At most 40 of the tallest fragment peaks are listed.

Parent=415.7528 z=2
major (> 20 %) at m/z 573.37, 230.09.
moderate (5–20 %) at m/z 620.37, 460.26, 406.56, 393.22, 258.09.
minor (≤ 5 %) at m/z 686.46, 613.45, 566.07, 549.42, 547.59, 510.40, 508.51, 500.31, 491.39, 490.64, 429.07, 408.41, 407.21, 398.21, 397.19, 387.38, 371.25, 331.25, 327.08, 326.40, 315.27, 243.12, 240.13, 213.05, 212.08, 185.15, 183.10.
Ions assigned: y(3) +LAK at 331.25 | y(4) +E at 460.26 | y(5) +I at 573.37 | y(6) +I at 686.46 | b(2) +[+57.0215]-SI at 258.09 | b(3) +I at 371.25 | b(4) +E at 500.31 | b(2)-H2O at 240.13 | a(2) at 230.09
Likeliest peptide: [+57.0215]-SIIELAK
ID confidence: 0.80

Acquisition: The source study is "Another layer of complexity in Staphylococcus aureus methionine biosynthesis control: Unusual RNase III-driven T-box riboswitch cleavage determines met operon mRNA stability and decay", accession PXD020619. Species sampled: Staphylococcus aureus subsp. aureus str. Newman. Proteolysis was carried out with trypsin. Precursors were fragmented using CID. MS2 resolution: low (0.5 m/z tolerance).